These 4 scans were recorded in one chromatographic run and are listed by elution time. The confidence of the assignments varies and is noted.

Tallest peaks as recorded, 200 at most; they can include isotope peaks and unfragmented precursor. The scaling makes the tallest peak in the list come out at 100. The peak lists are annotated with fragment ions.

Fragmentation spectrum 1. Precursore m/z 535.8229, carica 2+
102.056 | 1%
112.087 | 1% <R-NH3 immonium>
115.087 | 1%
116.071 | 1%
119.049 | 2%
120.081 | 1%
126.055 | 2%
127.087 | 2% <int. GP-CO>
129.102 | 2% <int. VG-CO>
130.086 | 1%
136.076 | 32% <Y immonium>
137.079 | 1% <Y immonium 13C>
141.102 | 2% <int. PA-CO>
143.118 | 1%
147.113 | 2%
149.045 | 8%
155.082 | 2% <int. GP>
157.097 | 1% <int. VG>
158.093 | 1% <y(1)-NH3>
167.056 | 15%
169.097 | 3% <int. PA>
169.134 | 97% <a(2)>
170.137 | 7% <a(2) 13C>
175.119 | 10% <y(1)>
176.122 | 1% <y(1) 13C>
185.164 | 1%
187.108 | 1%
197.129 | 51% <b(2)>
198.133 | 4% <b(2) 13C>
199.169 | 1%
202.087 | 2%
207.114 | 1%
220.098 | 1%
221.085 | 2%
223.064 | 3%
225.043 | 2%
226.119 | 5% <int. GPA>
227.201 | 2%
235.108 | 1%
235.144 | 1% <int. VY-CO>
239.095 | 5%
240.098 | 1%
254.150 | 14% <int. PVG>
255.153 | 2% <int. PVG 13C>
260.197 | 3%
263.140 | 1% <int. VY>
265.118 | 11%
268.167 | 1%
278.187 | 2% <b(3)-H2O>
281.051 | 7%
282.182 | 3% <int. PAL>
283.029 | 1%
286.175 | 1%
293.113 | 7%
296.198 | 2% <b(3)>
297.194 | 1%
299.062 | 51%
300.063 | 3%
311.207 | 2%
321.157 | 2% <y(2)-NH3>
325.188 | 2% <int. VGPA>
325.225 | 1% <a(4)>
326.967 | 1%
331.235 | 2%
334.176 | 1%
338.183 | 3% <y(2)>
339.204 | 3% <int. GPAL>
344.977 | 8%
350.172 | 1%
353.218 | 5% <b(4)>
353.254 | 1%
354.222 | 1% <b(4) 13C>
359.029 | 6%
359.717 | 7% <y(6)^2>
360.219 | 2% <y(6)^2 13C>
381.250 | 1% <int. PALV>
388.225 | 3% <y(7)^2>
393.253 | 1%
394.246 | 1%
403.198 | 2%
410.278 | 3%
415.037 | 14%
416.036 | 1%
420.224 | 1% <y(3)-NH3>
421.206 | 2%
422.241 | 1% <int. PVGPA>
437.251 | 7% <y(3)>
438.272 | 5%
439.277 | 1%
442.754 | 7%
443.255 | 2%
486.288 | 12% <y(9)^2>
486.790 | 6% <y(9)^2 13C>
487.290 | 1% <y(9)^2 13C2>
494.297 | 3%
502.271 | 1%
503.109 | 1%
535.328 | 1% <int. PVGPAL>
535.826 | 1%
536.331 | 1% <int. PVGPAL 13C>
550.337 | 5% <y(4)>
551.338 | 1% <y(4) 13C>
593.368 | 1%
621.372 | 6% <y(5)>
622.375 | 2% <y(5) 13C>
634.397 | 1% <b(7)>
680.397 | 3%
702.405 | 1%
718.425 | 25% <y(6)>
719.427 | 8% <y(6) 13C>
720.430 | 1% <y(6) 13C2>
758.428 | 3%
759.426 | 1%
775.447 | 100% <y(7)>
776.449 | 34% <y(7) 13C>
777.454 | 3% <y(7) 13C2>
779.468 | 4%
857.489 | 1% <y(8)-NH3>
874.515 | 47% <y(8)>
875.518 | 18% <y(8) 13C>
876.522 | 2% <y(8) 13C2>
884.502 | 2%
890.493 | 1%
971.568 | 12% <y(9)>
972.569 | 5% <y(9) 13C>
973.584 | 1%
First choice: VPVGPALVYR, probability 0.99
PTMs: none
Elemental formula: C51H83N13O12
Calculated mass: 1069.6284 Da
Bond coverage: 9 of 9
Species: Canis lupus
Stretches of unproven order: none

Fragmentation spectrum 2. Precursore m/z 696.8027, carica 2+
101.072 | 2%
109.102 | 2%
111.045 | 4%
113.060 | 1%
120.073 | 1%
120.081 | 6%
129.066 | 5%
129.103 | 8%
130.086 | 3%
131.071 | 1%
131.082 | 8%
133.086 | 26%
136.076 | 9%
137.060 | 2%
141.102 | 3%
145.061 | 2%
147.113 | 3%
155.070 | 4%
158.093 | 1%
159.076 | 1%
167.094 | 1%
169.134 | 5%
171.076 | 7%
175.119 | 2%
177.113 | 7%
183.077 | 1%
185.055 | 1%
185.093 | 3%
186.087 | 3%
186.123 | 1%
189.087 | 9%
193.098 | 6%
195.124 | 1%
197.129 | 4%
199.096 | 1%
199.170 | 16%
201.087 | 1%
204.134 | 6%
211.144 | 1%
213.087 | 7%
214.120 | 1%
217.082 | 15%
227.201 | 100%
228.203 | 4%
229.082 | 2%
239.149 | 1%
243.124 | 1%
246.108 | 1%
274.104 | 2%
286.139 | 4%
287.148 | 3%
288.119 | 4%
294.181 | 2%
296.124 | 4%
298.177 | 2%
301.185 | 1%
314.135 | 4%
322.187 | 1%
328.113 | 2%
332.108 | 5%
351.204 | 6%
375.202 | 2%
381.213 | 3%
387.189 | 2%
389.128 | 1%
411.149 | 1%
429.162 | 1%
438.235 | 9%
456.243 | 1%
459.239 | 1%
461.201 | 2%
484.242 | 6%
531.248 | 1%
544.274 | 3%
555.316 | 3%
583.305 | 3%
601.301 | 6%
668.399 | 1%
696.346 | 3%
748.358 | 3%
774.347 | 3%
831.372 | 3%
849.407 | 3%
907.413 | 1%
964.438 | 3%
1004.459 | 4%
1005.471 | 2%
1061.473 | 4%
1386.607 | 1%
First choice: unassigned

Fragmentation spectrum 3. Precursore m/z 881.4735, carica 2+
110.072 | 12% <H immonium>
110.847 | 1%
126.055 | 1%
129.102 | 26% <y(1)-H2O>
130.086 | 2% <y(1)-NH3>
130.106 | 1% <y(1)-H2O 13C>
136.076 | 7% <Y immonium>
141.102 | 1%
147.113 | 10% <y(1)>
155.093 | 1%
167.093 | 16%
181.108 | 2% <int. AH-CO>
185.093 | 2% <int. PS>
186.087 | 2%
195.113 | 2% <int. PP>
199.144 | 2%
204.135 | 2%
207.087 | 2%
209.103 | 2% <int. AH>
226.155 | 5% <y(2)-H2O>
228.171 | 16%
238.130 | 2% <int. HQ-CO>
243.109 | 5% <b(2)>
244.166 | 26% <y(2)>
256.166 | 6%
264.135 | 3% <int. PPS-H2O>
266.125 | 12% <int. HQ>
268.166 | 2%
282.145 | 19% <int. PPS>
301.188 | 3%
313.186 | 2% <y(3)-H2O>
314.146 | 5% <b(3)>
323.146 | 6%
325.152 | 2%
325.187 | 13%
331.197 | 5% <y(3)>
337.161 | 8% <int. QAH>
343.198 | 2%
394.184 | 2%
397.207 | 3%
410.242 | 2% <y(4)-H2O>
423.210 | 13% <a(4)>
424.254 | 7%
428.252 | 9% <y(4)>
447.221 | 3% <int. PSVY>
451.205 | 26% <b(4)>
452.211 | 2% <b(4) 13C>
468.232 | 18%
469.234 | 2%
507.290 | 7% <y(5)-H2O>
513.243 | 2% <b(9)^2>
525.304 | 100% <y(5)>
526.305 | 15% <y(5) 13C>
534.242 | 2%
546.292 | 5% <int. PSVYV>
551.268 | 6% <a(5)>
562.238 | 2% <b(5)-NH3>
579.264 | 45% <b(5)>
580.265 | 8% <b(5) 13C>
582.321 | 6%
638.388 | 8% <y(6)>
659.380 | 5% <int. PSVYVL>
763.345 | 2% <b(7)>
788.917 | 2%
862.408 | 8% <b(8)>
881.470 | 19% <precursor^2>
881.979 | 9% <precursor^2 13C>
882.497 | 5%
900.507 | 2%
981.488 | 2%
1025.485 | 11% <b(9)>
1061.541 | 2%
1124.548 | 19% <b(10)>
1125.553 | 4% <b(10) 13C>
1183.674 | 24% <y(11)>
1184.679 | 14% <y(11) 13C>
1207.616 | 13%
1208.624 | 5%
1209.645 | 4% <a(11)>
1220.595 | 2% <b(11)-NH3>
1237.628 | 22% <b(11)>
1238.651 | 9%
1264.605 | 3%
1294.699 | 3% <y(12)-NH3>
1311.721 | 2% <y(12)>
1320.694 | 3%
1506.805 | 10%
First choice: (cam)-GQAHQPSVYVLPPSPK, probability 0.70 or anything else, probability 0.30

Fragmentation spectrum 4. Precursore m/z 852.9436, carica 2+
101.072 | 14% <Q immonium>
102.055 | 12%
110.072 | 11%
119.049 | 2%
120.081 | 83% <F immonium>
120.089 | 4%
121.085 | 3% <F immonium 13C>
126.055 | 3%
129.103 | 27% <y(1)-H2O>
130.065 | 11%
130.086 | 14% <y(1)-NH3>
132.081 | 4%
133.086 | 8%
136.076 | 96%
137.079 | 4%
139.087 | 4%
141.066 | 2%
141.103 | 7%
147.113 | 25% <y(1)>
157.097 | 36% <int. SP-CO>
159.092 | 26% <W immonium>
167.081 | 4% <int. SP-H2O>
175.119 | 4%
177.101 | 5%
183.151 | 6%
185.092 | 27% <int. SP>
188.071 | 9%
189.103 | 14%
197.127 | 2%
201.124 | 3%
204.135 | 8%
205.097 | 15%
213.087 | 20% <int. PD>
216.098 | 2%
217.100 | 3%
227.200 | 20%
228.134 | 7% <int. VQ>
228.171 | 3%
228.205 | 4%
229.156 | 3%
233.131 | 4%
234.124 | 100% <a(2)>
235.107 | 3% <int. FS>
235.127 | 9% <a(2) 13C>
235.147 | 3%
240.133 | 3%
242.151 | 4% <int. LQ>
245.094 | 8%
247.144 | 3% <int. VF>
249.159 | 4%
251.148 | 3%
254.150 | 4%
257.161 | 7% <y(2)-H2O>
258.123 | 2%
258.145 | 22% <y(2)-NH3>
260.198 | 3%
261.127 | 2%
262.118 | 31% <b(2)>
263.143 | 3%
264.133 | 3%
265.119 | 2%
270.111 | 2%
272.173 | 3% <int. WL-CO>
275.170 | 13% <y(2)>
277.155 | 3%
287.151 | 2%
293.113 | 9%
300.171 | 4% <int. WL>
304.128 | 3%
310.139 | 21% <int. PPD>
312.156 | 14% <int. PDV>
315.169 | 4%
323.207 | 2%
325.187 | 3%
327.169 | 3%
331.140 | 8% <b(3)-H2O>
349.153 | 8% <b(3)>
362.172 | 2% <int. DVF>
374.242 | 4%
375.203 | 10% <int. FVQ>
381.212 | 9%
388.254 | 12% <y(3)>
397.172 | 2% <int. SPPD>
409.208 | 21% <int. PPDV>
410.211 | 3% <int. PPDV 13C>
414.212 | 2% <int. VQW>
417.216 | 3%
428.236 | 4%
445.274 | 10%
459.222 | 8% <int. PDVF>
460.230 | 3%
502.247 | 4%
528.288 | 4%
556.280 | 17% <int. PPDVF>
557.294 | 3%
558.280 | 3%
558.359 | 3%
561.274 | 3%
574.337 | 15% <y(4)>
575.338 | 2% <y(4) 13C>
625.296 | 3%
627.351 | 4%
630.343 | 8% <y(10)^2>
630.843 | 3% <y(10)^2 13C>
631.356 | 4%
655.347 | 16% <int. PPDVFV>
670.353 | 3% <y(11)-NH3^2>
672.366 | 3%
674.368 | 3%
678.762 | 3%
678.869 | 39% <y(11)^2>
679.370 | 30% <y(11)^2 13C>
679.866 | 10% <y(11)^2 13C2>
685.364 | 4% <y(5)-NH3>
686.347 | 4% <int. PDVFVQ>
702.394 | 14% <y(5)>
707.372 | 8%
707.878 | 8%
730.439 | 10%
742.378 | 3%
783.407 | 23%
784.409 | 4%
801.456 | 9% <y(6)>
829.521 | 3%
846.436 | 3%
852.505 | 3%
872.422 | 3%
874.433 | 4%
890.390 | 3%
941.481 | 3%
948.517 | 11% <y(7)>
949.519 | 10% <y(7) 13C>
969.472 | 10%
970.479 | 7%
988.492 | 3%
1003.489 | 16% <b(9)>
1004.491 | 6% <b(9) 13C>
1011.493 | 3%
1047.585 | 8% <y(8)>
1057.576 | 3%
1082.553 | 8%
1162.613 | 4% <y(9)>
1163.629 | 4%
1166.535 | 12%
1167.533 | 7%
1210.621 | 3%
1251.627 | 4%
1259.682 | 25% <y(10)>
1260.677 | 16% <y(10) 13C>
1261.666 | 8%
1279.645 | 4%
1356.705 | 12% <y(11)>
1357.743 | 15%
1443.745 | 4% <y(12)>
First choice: (cam)-GFSPPDVFVQWLQK, probability 0.65 or anything else, probability 0.35

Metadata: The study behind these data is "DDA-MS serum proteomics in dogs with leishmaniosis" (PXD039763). In terms of species, the sample is from Canis lupus familiaris. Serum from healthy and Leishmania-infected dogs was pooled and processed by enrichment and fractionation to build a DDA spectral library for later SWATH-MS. Pooled serum digested with trypsin, optionally ProteoMiner-enriched or SCX-fractionated (100, 200, 400 mM NH4HCO3); iRT peptides added; nanoLC 120 min gradient, Q Exactive Plus DDA Top10. Experimental condition: material: serum; extract: SCX elution 100 mM NH4HCO3. Proteolysis was carried out with trypsin.